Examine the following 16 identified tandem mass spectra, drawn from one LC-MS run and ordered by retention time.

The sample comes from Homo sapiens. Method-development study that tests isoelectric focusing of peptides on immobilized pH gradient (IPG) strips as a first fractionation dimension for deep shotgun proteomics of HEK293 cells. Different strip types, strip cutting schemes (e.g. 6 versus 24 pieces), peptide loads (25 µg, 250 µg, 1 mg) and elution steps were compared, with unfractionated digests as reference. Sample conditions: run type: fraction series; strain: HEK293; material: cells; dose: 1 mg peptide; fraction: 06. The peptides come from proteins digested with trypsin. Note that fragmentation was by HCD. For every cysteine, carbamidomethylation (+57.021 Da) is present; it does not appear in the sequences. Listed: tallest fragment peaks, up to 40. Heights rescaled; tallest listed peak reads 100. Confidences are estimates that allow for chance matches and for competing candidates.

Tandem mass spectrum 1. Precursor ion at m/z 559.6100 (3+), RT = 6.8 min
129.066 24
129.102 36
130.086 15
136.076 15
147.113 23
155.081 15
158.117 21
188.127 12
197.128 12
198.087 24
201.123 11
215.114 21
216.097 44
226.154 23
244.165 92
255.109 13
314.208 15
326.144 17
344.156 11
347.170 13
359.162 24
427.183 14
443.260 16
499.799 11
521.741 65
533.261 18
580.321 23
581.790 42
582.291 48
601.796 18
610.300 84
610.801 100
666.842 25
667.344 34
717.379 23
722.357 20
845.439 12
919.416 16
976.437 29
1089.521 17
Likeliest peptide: AGSQLGPGYQHHAQPK selected as M+1
Confidence in the match: 0.90
Species: Homo sapiens
Annotation: 147.113 (y1), 244.165 (y2), 443.260 (y4), 580.321 (y5), 717.379 (y6), 845.439 (y7), 533.261 (y9²⁺), 581.790 (y10²⁺), 610.300 (y11²⁺), 666.842 (y12²⁺), 129.066 (b2), 216.097 (b3), 344.156 (b4), 129.102 (y1-H2O), 130.086 (y1-NH3), 226.154 (y2-H2O), 722.357 (y13-NH3²⁺), 198.087 (b3-H2O), 326.144 (b4-H2O), 155.081 (GP internal), 136.076 (imm. Y), 582.291 (y10²⁺+i), 610.801 (y11²⁺+i), 667.344 (y12²⁺+i)

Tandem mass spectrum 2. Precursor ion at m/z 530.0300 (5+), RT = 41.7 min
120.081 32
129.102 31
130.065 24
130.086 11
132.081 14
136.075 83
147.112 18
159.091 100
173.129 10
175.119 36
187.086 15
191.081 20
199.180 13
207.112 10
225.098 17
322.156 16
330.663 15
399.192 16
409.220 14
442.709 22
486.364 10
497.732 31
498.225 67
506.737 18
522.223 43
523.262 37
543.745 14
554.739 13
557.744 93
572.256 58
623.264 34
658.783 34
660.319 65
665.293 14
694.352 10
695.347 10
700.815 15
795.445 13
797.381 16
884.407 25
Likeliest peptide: YWQHYHQAMAWMQSHHNAYR selected as M+1
Confidence in the match: 0.90
Species: Homo sapiens
Annotation: 175.119 (y1), 409.220 (y3), 523.262 (y4), 660.319 (y5), 330.663 (y5²⁺), 797.381 (y6), 399.192 (y6²⁺), 884.407 (y7), 442.709 (y7²⁺), 506.737 (y8²⁺), 572.256 (y9²⁺), 665.293 (y10²⁺), 700.815 (y11²⁺), 522.223 (b7²⁺), 557.744 (b8²⁺), 623.264 (b9²⁺), 658.783 (b10²⁺), 497.732 (y8-H2O²⁺), 498.225 (y8-NH3²⁺), 322.156 (a2), 225.098 (SH internal), 136.075 (imm. Y), 159.091 (imm. W)

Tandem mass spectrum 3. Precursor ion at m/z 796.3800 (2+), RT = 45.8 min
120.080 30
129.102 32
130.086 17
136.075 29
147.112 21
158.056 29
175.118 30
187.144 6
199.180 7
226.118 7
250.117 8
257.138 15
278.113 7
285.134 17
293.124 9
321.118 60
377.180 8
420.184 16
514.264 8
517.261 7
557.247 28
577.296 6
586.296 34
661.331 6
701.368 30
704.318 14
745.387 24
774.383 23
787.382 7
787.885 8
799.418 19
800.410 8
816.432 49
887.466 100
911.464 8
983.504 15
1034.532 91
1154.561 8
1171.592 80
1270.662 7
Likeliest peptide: [Carbamyl]-NYVHFAATQVQNR selected as M+1
Confidence in the match: 0.90
Species: Homo sapiens
Annotation: 175.118 (y1), 745.387 (y6), 816.432 (y7), 887.466 (y8), 1034.532 (y9), 1171.592 (y10), 586.296 (y10²⁺), 1270.662 (y11), 158.056 (b1), 321.118 (b2), 420.184 (b3), 557.247 (b4), 704.318 (b5), 1154.561 (y10-NH3), 577.296 (y10-H2O²⁺), 293.124 (a2), 787.382 (precursor-NH3²⁺), 257.138 (HF-CO internal), 285.134 (HF internal), 120.080 (imm. F), 136.075 (imm. Y), 787.885 (precursor-NH3²⁺+i)

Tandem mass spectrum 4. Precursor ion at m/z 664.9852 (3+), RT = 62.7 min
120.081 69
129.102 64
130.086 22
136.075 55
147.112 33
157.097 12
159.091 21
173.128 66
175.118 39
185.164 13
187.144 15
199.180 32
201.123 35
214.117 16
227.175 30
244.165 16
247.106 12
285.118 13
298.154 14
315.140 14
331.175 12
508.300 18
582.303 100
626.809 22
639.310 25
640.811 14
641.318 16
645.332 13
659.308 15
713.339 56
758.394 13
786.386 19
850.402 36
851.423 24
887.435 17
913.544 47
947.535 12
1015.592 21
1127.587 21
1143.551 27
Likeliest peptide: [Carbamyl]-DRPINFTQQHMPYFR
Confidence in the match: 0.99
Mass error: -4.4 ppm
Species: Homo sapiens
Annotation: 175.118 (y1), 582.303 (y4), 713.339 (y5), 850.402 (y6), 315.140 (b2), 786.386 (b6), 887.435 (b7), 1143.551 (b9), 640.811 (b10²⁺), 758.394 (a6), 659.308 (precursor-NH3³⁺), 120.081 (imm. F), 136.075 (imm. Y), 641.318 (b10²⁺+i)

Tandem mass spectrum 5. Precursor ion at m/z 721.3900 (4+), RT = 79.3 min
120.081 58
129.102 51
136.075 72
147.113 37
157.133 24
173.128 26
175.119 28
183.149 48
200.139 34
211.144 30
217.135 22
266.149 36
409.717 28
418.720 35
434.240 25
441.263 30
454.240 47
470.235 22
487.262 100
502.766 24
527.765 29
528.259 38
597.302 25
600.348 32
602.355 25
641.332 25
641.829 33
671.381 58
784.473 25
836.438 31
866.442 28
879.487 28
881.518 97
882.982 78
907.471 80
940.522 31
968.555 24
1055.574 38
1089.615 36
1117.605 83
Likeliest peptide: RHVEVSQAPLPPAPAYLSSPLALPSQR selected as M+1
Confidence in the match: 0.90
Species: Homo sapiens
Annotation: 175.119 (y1), 487.262 (y4), 600.348 (y5), 671.381 (y6), 784.473 (y7), 881.518 (y8), 441.263 (y8²⁺), 968.555 (y9), 1055.574 (y10), 882.982 (y17²⁺), 836.438 (b7), 418.720 (b7²⁺), 907.471 (b8), 454.240 (b8²⁺), 502.766 (b9²⁺), 1117.605 (b10), 470.235 (y4-NH3), 409.717 (b7-H2O²⁺), 1089.615 (a10), 183.149 (PL-CO internal), 211.144 (PL internal), 266.149 (PPA internal), 434.240 (PPAPA internal), 597.302 (PPAPAY internal), 136.075 (imm. Y)

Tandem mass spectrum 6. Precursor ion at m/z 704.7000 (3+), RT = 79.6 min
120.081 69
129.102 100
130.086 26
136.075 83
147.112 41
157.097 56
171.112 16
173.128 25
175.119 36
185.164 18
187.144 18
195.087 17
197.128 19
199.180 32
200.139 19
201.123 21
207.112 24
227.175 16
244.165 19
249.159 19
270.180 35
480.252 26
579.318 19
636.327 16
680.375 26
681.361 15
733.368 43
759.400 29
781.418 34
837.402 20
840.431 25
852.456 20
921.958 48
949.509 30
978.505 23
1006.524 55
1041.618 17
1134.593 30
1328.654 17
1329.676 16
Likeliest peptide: [Carbamyl]-LLYTLHGHQGPATTVAFSR
Confidence in the match: 0.99
Mass error: -6.2 ppm
Species: Homo sapiens
Annotation: 175.119 (y1), 480.252 (y4), 579.318 (y5), 680.375 (y6), 781.418 (y7), 852.456 (y8), 949.509 (y9), 1006.524 (y10), 1134.593 (y11), 636.327 (y12²⁺), 1328.654 (y13), 733.368 (y14²⁺), 840.431 (y16²⁺), 921.958 (y17²⁺), 157.097 (b1), 270.180 (b2), 978.505 (b8), 129.102 (a1), 171.112 (VA internal), 173.128 (TV-CO internal), 195.087 (HG internal), 201.123 (TV internal), 120.081 (imm. F), 136.075 (imm. Y)

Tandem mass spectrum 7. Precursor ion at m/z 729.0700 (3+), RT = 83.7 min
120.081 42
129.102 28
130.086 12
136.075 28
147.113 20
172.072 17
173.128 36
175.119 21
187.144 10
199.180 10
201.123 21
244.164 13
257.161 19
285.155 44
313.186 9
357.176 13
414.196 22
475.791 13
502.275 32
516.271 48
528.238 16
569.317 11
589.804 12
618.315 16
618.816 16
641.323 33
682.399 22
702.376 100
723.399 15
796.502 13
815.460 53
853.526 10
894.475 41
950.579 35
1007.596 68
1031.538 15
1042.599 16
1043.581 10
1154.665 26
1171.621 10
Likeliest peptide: [Carbamyl]-RIQQLPDHFGPGPVNVVLR
Confidence in the match: 0.99
Mass error: -1.6 ppm
Species: Homo sapiens
Annotation: 175.119 (y1), 796.502 (y7), 853.526 (y8), 950.579 (y9), 475.791 (y9²⁺), 1007.596 (y10), 1154.665 (y11), 569.317 (b4), 682.399 (b5), 894.475 (b7), 1031.538 (b8), 516.271 (b8²⁺), 589.804 (b9²⁺), 618.315 (b10²⁺), 723.399 (precursor-NH3³⁺), 313.186 (VNV internal), 120.081 (imm. F), 618.816 (b10²⁺+i)

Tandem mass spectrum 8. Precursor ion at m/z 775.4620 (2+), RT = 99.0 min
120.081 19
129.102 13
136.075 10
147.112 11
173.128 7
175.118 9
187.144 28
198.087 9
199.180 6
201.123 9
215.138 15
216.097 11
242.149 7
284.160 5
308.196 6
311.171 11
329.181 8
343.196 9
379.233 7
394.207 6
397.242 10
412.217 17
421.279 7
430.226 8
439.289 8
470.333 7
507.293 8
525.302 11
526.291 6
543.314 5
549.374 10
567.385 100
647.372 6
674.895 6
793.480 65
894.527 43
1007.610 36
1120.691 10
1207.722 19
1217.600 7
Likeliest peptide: TLQSLLTPQ[Deamidated]PPLLK
Confidence in the match: 0.99
Mass error: -2.1 ppm
Species: Homo sapiens
Annotation: 147.112 (y1), 470.333 (y4), 567.385 (y5), 793.480 (y7), 397.242 (y7²⁺), 894.527 (y8), 1007.610 (y9), 1120.691 (y10), 1207.722 (y11), 215.138 (b2), 343.196 (b3), 430.226 (b4), 543.314 (b5), 129.102 (y1-H2O), 412.217 (b4-H2O), 525.302 (b5-H2O), 526.291 (b5-NH3), 187.144 (a2), 173.128 (SL-CO internal), 198.087 (QS-H2O internal), 201.123 (SL internal), 216.097 (QS internal), 242.149 (LQ internal), 308.196 (PPL internal), 311.171 (LQS-H2O internal), 329.181 (LQS internal), 421.279 (PPLL internal), 647.372 (PQ[Deamidated]PPLL internal)

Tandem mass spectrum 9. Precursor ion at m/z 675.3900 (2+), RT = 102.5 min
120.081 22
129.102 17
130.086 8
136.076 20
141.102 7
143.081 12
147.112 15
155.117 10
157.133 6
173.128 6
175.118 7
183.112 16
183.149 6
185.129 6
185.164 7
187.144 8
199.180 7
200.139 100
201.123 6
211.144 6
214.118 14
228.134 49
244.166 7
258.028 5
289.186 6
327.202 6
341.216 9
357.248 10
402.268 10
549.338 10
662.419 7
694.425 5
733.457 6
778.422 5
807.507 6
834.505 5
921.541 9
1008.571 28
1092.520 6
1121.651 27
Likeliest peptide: NIISSTALFLAAK selected as M+1
Confidence in the match: 0.90
Species: Homo sapiens
Annotation: 147.112 (y1), 289.186 (y3), 402.268 (y4), 549.338 (y5), 662.419 (y6), 733.457 (y7), 834.505 (y8), 921.541 (y9), 1008.571 (y10), 1121.651 (y11), 228.134 (b2), 341.216 (b3), 129.102 (y1-H2O), 130.086 (y1-NH3), 201.123 (y2-NH3), 200.139 (a2), 143.081 (AA internal), 157.133 (AL-CO internal), 185.129 (AL internal), 120.081 (imm. F)

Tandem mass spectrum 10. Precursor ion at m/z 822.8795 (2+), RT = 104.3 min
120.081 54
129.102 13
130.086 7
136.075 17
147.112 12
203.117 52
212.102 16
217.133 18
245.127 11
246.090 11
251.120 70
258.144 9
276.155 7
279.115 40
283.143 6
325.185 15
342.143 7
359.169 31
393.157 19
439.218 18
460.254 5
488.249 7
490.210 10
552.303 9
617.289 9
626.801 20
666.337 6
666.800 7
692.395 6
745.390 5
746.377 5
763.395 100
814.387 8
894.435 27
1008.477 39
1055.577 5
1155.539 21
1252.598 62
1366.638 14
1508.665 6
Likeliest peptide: FMNPFNMPNLYQ[Deamidated]K
Confidence in the match: 0.99
Mass error: -1.9 ppm
Species: Homo sapiens
Annotation: 147.112 (y1), 276.155 (y2), 439.218 (y3), 552.303 (y4), 666.337 (y5), 763.395 (y6), 894.435 (y7), 1008.477 (y8), 1155.539 (y9), 1252.598 (y10), 626.801 (y10²⁺), 1366.638 (y11), 279.115 (b2), 393.157 (b3), 490.210 (b4), 129.102 (y1-H2O), 130.086 (y1-NH3), 258.144 (y2-H2O), 251.120 (a2), 212.102 (NP internal), 217.133 (PF-CO internal), 245.127 (PF internal), 246.090 (MN internal), 325.185 (PNL internal), 359.169 (NPF internal), 488.249 (PNLY internal), 617.289 (PNLYQ[Deamidated] internal), 120.081 (imm. F), 136.075 (imm. Y)

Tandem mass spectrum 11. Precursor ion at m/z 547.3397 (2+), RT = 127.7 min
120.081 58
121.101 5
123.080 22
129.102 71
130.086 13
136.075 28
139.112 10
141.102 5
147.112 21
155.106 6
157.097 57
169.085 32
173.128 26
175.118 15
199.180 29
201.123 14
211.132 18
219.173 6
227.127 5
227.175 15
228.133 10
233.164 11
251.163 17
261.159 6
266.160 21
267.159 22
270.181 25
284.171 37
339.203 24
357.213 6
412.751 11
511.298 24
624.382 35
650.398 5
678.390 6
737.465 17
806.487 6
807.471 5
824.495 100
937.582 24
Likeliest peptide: [Carbamyl]-LISLLNLHK
Confidence in the match: 0.99
Mass error: -0.6 ppm
Species: Homo sapiens
Annotation: 147.112 (y1), 284.171 (y2), 511.298 (y4), 624.382 (y5), 737.465 (y6), 824.495 (y7), 412.751 (y7²⁺), 937.582 (y8), 157.097 (b1), 270.181 (b2), 357.213 (b3), 130.086 (y1-NH3), 266.160 (y2-H2O), 806.487 (y7-H2O), 807.471 (y7-NH3), 339.203 (b3-H2O), 129.102 (a1), 173.128 (IS-CO internal), 199.180 (LL-CO internal), 201.123 (IS internal), 227.175 (LL internal), 228.133 (LN internal)

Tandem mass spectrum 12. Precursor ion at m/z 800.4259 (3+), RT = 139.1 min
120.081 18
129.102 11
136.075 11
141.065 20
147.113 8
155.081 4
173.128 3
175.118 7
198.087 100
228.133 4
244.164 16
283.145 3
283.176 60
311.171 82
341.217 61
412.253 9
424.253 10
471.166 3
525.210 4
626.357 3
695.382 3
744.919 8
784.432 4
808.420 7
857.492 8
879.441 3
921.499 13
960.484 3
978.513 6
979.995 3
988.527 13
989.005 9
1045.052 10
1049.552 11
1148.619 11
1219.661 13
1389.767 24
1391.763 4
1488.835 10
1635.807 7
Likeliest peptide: [Carbamyl]-PGLIGNANMVGLANLHAMGIAPPK
Confidence in the match: 0.99
Mass error: -2.3 ppm
Species: Homo sapiens
Annotation: 147.113 (y1), 244.164 (y2), 341.217 (y3), 412.253 (y4), 784.432 (y8), 921.499 (y9), 1148.619 (y11), 1219.661 (y12), 1389.767 (y14), 695.382 (y14²⁺), 1488.835 (y15), 744.919 (y15²⁺), 1045.052 (y21²⁺), 141.065 (b1), 198.087 (b2), 311.171 (b3), 424.253 (b4), 808.420 (b16²⁺), 129.102 (y1-H2O), 979.995 (y20-NH3²⁺), 283.176 (a3), 228.133 (NL internal)

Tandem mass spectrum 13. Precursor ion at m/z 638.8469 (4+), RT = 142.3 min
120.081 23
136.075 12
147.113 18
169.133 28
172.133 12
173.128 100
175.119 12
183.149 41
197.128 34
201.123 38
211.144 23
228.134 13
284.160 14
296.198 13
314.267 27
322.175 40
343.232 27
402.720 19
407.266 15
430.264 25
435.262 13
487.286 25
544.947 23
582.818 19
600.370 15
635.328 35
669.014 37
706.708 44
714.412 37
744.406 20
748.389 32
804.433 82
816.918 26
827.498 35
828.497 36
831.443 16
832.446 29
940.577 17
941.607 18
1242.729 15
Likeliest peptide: [Gln->pyro-Glu]-QLPLLTSALHGLQQQHPAFSGVAR
Confidence in the match: 0.90
Mass error: -2.9 ppm
Species: Homo sapiens
Annotation: 175.119 (y1), 804.433 (y8), 402.720 (y8²⁺), 748.389 (y14²⁺), 816.918 (y15²⁺), 544.947 (y15³⁺), 635.328 (y18³⁺), 669.014 (y19³⁺), 706.708 (y20³⁺), 744.406 (y21³⁺), 582.818 (y22⁴⁺), 322.175 (b3), 435.262 (b4), 197.128 (a2), 407.266 (a4), 228.134 (GVA internal), 120.081 (imm. F)

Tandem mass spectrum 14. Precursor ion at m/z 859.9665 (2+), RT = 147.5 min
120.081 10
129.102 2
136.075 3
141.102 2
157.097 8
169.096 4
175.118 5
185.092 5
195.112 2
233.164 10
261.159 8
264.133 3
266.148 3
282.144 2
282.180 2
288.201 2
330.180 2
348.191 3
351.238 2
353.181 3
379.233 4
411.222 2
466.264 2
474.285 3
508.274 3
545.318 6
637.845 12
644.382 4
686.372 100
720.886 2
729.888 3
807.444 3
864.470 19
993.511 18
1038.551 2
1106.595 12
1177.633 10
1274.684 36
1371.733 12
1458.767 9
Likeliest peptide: FLSPPALQ[Deamidated]GYVAWLR
Confidence in the match: 0.99
Mass error: -0.4 ppm
Species: Homo sapiens
Annotation: 175.118 (y1), 288.201 (y2), 474.285 (y3), 545.318 (y4), 644.382 (y5), 807.444 (y6), 864.470 (y7), 993.511 (y8), 1106.595 (y9), 1177.633 (y10), 1274.684 (y11), 637.845 (y11²⁺), 1371.733 (y12), 686.372 (y12²⁺), 1458.767 (y13), 729.888 (y13²⁺), 261.159 (b2), 348.191 (b3), 720.886 (y13-H2O²⁺), 330.180 (b3-H2O), 233.164 (a2), 141.102 (PA-CO internal), 157.097 (SP-CO internal), 169.096 (PA internal), 185.092 (SP internal), 195.112 (PP internal), 264.133 (SPP-H2O internal), 266.148 (PPA internal), 282.144 (SPP internal), 282.180 (PAL internal), 353.181 (SPPA internal), 379.233 (PPAL internal), 411.222 (PALQ[Deamidated] internal), 508.274 (PPALQ[Deamidated] internal), 120.081 (imm. F), 136.075 (imm. Y)

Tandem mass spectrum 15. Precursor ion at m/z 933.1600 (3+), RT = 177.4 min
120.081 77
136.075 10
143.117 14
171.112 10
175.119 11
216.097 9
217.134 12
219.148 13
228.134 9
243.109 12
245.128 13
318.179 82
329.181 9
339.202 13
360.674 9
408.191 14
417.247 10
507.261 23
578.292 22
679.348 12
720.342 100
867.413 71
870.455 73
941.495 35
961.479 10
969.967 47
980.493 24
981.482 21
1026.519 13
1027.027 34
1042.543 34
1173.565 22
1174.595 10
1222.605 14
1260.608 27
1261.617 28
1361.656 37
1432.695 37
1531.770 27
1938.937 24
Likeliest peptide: GIFVQSLIPFYVATSMTAPSNFLHR selected as M+1
Confidence in the match: 0.90
Species: Homo sapiens
Annotation: 175.119 (y1), 870.455 (y7), 941.495 (y8), 1042.543 (y9), 1173.565 (y10), 1260.608 (y11), 1361.656 (y12), 1432.695 (y13), 1531.770 (y14), 1938.937 (y17), 969.967 (y17²⁺), 1026.519 (y18²⁺), 171.112 (b2), 318.179 (b3), 417.247 (b4), 578.292 (y10-H2O²⁺), 961.479 (y17-NH3²⁺), 143.117 (a2), 216.097 (QS internal), 217.134 (PF-CO internal), 228.134 (VQ internal), 245.128 (PF internal), 329.181 (QSL internal), 408.191 (PFY internal), 507.261 (PFYV internal), 120.081 (imm. F), 136.075 (imm. Y), 1027.027 (y18²⁺+i), 1261.617 (y11+i)

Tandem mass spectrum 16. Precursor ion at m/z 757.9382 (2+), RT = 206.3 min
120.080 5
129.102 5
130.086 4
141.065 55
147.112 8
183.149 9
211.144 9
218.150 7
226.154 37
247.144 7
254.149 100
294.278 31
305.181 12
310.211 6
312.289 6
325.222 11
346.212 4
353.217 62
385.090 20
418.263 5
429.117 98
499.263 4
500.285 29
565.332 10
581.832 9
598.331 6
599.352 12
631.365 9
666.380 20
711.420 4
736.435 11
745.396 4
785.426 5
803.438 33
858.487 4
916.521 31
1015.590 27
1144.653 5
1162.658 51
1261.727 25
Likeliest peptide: [Carbamyl]-PIVFVLHTFLSAK
Confidence in the match: 0.99
Mass error: -2.5 ppm
Species: Homo sapiens
Annotation: 147.112 (y1), 218.150 (y2), 305.181 (y3), 418.263 (y4), 565.332 (y5), 666.380 (y6), 803.438 (y7), 916.521 (y8), 1015.590 (y9), 1162.658 (y10), 581.832 (y10²⁺), 1261.727 (y11), 631.365 (y11²⁺), 141.065 (b1), 254.149 (b2), 353.217 (b3), 500.285 (b4), 599.352 (b5), 129.102 (y1-H2O), 130.086 (y1-NH3), 785.426 (y7-H2O), 1144.653 (y10-H2O), 226.154 (a2), 325.222 (a3), 247.144 (VF internal), 346.212 (VFV internal), 499.263 (LHTF internal), 120.080 (imm. F)